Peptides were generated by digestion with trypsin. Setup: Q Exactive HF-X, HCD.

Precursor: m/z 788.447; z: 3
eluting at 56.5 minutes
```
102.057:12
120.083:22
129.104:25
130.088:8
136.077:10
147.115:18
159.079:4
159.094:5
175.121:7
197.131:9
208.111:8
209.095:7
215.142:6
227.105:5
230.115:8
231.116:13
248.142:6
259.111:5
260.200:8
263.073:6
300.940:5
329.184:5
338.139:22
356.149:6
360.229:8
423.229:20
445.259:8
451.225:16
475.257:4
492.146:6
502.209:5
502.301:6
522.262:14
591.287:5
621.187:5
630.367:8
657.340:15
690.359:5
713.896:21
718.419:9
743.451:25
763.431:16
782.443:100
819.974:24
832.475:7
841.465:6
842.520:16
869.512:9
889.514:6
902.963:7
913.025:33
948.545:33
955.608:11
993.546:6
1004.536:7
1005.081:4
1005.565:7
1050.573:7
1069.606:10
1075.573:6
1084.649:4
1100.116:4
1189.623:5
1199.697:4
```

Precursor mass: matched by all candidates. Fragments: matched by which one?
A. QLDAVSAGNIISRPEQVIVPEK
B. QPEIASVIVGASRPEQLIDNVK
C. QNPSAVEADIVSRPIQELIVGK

Best fit: B
b and y ions that find a matching peak: 1 for A, 11 for B and 1 for C.

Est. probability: 99%
Ion assignments: imm E (102.057) | y1-H2O (129.104) | y1-NH3 (130.088) | y1 (147.115) | AS internal (159.079) | b2-H2O (208.111) | b2-NH3 (209.095) | PE internal (227.105) | b3-NH3 (338.139) | y3 (360.229) | b4-NH3 (451.225) | y4 (475.257) | b5-NH3 (522.262) | y13(2+) (713.896) | y14(2+) (763.431) | parent-H2O(3+) (782.443) | y15(2+) (819.974) | y16(2+) (869.512) | y17(2+) (913.025) | y18(2+) (948.545) | b19-H2O(2+) (993.546) | y19(2+) (1005.081) | b20-H2O(2+) (1050.573) | y20(2+) (1069.606) | b21-H2O(2+) (1100.116)
Likely also present: M(ox)DNDELVLQDLVR, 2+, precursor 788.40. Ions: y1 (175.121) | b2 (263.073) | b4 (492.146) | b5 (621.187) | y5 (630.367) | y6 (743.451) | y7 (842.520) | y8 (955.608) | y9 (1084.649)